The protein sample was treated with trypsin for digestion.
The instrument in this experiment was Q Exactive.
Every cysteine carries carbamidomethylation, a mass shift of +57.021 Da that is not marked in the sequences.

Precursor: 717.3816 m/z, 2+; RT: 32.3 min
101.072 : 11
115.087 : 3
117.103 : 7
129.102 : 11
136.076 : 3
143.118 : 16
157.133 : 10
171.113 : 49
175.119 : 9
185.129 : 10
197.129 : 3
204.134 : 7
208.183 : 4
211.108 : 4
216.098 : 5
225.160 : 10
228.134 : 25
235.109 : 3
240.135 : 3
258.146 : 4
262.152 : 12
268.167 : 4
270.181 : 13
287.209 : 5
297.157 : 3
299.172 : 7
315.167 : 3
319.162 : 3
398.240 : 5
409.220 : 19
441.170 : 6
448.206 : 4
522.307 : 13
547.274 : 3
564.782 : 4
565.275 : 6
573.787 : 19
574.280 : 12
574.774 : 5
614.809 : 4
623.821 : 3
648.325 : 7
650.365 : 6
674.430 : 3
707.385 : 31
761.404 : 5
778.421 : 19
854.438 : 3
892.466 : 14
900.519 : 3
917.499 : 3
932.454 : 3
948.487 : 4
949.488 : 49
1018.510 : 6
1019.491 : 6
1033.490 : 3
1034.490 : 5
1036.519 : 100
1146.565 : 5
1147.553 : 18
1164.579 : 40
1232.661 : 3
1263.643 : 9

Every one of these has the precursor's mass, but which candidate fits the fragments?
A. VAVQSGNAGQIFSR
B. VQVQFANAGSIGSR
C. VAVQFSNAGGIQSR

Result: A, VAVQSGNAGQIFSR. Match counts for b and y ions: 15 for A, 4 for B and 8 for C.

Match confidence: 99%
What each peak is: imm Q = 101.072; a2 = 143.118; b2 = 171.113; y1 = 175.119; int. QS = 216.098; int. VQ = 228.134; int. FS = 235.109; y2 = 262.152; b3 = 270.181; int. VQS-H2O = 297.157; int. AVQ = 299.172; int. VQS = 315.167; b4 = 398.240; y3 = 409.220; y4 = 522.307; y11-H2O^2 = 573.787; y11-NH3^2 = 574.280; y12-NH3^2 = 623.821; y5 = 650.365; y6 = 707.385; y7 = 778.421; y8 = 892.466; y9-NH3 = 932.454; y9 = 949.488; y10-H2O = 1018.510; y10-NH3 = 1019.491; y10 = 1036.519; y11-H2O = 1146.565; y11-NH3 = 1147.553; y11 = 1164.579; y12 = 1263.643